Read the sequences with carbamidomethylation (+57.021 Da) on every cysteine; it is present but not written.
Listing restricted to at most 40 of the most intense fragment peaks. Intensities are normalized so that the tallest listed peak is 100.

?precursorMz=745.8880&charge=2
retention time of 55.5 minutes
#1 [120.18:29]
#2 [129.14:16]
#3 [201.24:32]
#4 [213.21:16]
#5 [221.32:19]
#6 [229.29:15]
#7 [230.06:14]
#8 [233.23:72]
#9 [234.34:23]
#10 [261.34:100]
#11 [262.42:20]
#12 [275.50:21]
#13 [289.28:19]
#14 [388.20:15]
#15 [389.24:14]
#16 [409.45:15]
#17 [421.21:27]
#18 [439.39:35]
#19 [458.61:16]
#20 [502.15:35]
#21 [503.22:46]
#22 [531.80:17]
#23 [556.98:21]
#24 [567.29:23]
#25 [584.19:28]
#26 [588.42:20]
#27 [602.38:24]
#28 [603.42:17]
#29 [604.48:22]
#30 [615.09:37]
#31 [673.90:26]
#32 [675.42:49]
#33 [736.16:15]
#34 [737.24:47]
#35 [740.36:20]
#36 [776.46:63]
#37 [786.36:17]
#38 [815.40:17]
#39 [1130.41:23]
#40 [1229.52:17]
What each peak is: y2 (275.50), y3 (388.20), y4 (503.22), y5 (604.48), y6 (675.42), y7 (776.46), b4 (439.39), b5 (602.38), y1-H2O (129.14), b4-H2O (421.21), b5-H2O (584.19), prec-H2O++ (737.24)
Peptide call: [Gln->pyro-Glu]-QPETYLTATDLKK [99%]
Chemical formula: C67H107N15O23 | Calculated monoisotopic mass: 1489.7664 Da | Precursor error: -3.3 ppm | Organism: Mus musculus | Measured neutral mass: 1489.761 Da | Residues whose order the peaks leave open: Q1-T4

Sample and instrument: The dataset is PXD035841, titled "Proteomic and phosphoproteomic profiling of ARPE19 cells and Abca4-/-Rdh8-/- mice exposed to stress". Species in the dataset: Homo sapiens and Mus musculus. Sample conditions: genotype: Abca4-/-Rdh8-/- double knockout; material: retina. Protease for the digest: trypsin. Peptides were fragmented with HCD and the spectra were recorded on Orbitrap Fusion Lumos. Fragment tolerance: 0.5 m/z.